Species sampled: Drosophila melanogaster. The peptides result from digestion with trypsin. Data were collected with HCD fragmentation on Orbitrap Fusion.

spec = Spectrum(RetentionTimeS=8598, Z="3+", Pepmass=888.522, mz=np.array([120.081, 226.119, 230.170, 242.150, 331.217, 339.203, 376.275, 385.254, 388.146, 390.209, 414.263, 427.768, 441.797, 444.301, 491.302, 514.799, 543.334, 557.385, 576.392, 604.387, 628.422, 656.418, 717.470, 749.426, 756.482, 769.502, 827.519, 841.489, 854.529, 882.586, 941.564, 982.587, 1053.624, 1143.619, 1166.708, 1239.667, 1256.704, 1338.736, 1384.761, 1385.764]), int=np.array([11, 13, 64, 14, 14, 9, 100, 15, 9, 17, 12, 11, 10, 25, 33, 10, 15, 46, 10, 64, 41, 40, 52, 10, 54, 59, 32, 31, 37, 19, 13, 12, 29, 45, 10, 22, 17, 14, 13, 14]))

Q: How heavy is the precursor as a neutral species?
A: Using (m/z − 1.00728) × 3, the mass is 2662.544 Da.

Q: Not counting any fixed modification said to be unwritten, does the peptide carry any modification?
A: Yes. Modification list: a TMT 6/10/11-plex tag on the N-terminus and a TMT 6/10/11-plex tag on K20.

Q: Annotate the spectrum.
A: 230.170 is tag ion, 242.150 is internal-LQ, 331.217 is b1, 376.275 is y1, 388.146 is internal-ANSD, 427.768 is y5++, 444.301 is b2, 491.302 is y2, 557.385 is b3, 604.387 is y3, 628.422 is b4, 717.470 is y4, 756.482 is b5, 827.519 is b6, 854.529 is y5, 941.564 is b7, 982.587 is y6, 1053.624 is y7, 1143.619 is b9, 1166.708 is y8, 1239.667 is b10-NH3, 1256.704 is b10, 1384.761 is b11, 1385.764 is b11 isotope

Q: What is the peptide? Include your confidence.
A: (tmt)-TLLAQANSDLQLIAQHLLDK(tmt), probability 0.99

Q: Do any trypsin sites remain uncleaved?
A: No missed cleavages.

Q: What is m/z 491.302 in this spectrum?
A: For m/z 491.302, the assignment is y2: the last 2 residues (DK), charge 1+.